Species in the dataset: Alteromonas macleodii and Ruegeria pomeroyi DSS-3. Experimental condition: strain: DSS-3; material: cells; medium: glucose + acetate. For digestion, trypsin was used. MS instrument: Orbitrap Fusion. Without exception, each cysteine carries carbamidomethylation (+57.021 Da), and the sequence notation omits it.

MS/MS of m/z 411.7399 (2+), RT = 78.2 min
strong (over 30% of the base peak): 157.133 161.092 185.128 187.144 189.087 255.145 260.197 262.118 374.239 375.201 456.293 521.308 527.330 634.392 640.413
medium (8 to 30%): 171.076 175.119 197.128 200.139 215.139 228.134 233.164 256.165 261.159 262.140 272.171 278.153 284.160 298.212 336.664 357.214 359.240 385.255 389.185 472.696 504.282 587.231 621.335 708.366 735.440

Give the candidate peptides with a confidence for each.
STLFNLK
Certainty: 0.99

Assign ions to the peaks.
521.308 y4, 634.392 y5, 161.092 a2, 375.201 LFN internal, 374.239 y3, 260.197 y2, 189.087 b2, 261.159 y4^2, 357.214 y3-NH3, 171.076 b2-H2O, 284.160 b3-H2O, 504.282 y4-NH3, 735.440 y6